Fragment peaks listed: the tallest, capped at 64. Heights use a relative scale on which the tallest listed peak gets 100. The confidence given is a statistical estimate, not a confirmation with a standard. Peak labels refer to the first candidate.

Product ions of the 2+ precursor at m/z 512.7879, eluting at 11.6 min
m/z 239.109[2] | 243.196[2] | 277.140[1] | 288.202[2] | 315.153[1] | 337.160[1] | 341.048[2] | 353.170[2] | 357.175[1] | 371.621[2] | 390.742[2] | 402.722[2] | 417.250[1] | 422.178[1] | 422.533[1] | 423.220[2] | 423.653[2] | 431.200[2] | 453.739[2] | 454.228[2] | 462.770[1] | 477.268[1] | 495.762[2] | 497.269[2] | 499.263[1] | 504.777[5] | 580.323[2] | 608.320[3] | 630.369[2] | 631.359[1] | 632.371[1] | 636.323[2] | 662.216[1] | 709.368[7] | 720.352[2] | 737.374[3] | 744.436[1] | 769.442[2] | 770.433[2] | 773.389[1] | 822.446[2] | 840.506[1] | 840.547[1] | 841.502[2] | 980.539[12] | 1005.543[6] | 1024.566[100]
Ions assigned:
288.202  y2
417.250  y3
630.369  y5
239.109  b2
608.320  b5
737.374  b6
769.442  y6-NH3
720.352  b6-NH3
1024.566  p
Suggested sequence: THRVNEIR (confidence 90%)
Mods: none; Calculated monoisotopic mass: 1023.5574 Da; Precursor error: +3.8 ppm; Matched intensity: 58%; Neutral mass: 1023.561 Da; Stretches of unproven order: T1-H2, V4-N5, I7-R8

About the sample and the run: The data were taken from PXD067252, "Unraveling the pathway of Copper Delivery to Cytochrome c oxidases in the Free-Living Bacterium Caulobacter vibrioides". Sample source (organism): Caulobacter vibrioides NA1000. Conditions of this sample: strain: NA1000; material: whole cells. Protein digestion was performed with trypsin. These spectra were measured on timsTOF Pro.